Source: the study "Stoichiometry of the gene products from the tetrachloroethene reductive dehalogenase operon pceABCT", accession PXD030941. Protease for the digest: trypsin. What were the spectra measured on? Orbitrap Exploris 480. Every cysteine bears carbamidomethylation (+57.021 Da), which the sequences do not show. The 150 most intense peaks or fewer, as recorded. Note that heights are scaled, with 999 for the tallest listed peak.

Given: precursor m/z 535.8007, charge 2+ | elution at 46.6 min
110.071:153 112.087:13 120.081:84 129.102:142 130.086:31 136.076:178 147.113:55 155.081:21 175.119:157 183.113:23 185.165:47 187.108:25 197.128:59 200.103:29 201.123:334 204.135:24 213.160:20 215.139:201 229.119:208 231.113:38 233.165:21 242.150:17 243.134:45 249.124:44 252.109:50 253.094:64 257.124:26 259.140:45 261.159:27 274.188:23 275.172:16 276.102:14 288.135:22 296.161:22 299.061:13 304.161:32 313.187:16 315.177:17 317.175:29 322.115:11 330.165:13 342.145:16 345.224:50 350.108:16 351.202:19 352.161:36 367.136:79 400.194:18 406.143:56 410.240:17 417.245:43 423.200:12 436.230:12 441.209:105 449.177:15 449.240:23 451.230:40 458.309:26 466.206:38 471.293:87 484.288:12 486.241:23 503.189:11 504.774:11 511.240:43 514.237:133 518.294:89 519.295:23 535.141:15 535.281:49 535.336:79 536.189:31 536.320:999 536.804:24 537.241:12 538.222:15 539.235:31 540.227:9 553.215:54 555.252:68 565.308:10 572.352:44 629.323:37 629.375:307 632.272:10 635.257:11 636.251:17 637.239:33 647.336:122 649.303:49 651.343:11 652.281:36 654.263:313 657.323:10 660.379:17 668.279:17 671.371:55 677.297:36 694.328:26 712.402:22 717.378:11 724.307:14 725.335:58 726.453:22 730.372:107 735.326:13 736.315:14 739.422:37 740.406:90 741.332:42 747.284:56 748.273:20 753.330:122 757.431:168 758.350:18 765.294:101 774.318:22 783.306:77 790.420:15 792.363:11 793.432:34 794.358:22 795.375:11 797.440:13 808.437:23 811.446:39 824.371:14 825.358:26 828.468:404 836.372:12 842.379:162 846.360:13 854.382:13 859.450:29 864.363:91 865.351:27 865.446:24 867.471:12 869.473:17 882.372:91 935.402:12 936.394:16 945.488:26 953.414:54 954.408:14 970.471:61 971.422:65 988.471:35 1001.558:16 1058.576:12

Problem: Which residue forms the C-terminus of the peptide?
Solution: R, arginine.

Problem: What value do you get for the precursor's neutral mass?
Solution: Neutral mass = 2 × (m/z − 1.00728) = 1069.587 Da.

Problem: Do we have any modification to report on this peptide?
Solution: No modifications to list.

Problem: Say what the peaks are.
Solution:
- 175.119: y1 +R
- 274.188: y2 +V
- 345.224: y3 +A
- 458.309: y4 +L
- 572.352: y5 +N
- 629.375: y6 +G
- 757.431: y7 +Q
- 828.468: y8 +A
- 243.134: b2 +EI
- 740.406: y7-NH3
- 811.446: y8-NH3
- 296.161: b3-H2O
- 215.139: a2
- 257.124: internal-AQG
- 313.187: internal-IAQ
- 112.087: immonium R-NH3

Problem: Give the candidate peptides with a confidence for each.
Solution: EIAQGNLAVR (prob. 0.99)

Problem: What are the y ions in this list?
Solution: y1, y2, y3, y4, y5, y6, y7 and y8.

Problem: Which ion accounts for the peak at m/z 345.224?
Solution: m/z 345.224 represents y3, namely the last 3 residues (AVR), charge 1+.

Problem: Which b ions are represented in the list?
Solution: b2.

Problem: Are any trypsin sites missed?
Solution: Zero.